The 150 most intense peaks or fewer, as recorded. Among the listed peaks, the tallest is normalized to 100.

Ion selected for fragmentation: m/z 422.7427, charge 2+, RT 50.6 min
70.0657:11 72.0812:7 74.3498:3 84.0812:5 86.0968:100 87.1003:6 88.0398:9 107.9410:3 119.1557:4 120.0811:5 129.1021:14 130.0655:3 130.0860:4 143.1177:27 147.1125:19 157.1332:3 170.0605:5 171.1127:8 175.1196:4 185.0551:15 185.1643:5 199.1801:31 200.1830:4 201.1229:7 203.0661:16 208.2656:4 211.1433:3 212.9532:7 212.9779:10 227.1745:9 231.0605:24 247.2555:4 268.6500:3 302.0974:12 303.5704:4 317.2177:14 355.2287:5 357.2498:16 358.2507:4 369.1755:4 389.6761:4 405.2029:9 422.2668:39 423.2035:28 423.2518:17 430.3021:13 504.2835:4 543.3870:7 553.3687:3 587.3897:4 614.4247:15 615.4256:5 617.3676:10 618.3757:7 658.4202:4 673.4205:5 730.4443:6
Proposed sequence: DDALIGLK
Probability correct: 99%
Modified residues: none
Precursor error: +0.8 ppm
Share of listed intensity explained: 55%
Cleavages seen: 5 of 7
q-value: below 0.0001
Organism: Bos taurus
Residues the ladder does not order: G6-L7
Peak assignments: 84.0812 is immonium K-NH3, 86.0968 is immonium L/I, 87.1003 is immonium L/I isotope, 88.0398 is a1+, 129.1021 is y1-H2O+, 130.0860 is y1-NH3+, 143.1177 is internal-IG-CO, 147.1125 is y1+, 171.1127 is internal-IG, 199.1801 is internal-LI-CO, 200.1830 is internal-LI-CO isotope, 203.0661 is a2+, 227.1745 is internal-LI, 231.0605 is b2+, 302.0974 is b3+, 317.2177 is y3+, 430.3021 is y4+, 543.3870 is y5+, 614.4247 is y6+, 615.4256 is y6+ isotope

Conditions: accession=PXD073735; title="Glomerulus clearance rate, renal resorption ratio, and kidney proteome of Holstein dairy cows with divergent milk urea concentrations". The sample was sourced from Bos taurus. Sample conditions: strain: German Holstein; material: kidney cortex and medulla; medium: total mixed ration, 15% crude protein. The proteins had been digested by trypsin. The mass spectrometer used for acquisition was Q Exactive HF.